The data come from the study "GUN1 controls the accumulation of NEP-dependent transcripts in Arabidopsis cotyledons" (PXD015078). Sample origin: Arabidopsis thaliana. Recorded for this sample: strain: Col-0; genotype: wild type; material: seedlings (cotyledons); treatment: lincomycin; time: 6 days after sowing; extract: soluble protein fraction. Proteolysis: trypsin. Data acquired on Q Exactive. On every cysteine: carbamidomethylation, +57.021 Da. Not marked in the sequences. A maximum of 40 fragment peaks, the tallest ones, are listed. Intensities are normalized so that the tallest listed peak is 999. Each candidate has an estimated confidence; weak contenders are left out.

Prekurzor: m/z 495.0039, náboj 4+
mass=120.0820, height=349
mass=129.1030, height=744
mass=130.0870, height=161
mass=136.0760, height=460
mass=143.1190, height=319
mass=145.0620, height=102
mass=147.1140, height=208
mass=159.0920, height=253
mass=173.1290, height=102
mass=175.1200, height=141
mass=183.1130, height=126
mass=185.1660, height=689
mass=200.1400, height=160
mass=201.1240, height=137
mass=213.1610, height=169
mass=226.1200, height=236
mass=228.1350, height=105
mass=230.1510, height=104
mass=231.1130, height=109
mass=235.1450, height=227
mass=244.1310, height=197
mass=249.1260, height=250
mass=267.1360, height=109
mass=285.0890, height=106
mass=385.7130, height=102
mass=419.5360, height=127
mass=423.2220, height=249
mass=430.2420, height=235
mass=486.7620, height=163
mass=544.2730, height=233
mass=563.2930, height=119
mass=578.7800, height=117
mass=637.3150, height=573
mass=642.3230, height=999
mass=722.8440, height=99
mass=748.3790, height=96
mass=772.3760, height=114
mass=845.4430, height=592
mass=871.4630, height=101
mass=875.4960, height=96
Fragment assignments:
- F immonium, 120.0820
- y1-18, 129.1030
- y1-17, 130.0870
- a2, 145.0620
- y1, 147.1140
- a3, 244.1310
- y9^2, 423.2220
- y8, 748.3790
- y9, 845.4430
Assignment: DGVEFEVDKIPGGHGGHVK - 60%